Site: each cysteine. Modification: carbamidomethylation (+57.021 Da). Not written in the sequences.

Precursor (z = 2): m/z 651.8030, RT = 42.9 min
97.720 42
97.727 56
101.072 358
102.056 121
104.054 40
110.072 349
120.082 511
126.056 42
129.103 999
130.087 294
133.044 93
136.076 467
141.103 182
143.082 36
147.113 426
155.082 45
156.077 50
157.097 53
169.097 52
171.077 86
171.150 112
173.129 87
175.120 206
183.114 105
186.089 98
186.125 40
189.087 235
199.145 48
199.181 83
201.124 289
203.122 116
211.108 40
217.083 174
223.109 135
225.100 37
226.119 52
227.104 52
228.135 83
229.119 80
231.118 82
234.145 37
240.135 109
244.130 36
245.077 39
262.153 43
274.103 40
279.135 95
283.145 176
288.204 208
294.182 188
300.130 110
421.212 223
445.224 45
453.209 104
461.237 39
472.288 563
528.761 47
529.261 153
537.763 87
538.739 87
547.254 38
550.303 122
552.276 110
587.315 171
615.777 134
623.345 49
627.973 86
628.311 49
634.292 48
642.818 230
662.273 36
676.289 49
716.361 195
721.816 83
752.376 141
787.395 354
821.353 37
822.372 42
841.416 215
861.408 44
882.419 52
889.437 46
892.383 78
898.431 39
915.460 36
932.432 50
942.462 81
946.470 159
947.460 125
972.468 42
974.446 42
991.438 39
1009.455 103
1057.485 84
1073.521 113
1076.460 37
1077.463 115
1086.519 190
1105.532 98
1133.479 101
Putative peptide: SEGGGQAEDPLSR (prob. 99%)
Elemental formula: C51H83N17O23 | Theoretical neutral mass: 1301.5848 Da | Intensity explained: 22% | Backbone bonds with an ion: 10 of 12 | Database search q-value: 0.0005 | Observed mass: 1301.591 Da | Cleavage: one end was not made by the enzyme | Residues the ladder does not order: S1-E2, P10-L11
Matched peaks: y4 472.288; Imm-Q 101.072; y7 787.395; a2 189.087; y1 175.120; y6 716.361; y11 1086.519; b2 217.083; y5 587.315; Imm-E 102.056; y2 262.153; y9 972.468; b3 274.103; y8-NH3 898.431; y8 915.460

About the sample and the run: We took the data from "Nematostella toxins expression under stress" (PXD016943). Source organism: Nematostella vectensis. Recorded for this sample: material: whole polyps (3 females pooled); strain: North Carolina population; treatment: control (20 °C, normal conditions). Cleaved with trypsin. Fragmentation by HCD; spectra measured on Q Exactive.